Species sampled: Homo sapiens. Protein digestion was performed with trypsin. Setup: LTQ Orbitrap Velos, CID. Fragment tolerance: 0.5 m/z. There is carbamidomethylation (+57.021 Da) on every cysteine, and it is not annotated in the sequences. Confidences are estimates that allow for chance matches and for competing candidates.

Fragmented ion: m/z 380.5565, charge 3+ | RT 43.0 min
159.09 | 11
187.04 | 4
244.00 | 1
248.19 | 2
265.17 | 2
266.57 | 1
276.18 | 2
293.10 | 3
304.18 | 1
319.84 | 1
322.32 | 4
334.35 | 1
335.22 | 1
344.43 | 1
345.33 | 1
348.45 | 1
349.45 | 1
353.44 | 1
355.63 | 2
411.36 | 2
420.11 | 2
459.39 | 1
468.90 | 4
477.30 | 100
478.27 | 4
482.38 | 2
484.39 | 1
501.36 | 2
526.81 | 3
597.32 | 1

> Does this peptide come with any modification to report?
Yes, it has a heavy SILAC label on K8 and a heavy SILAC label on R9.

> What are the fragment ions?
159.09 (a2), 187.04 (b2), 420.11 (y6++), 477.30 (y7++), 526.81 (y8++)

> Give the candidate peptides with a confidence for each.
SVNELIYK(+8)R(+10)
Reliability: near certain, 99%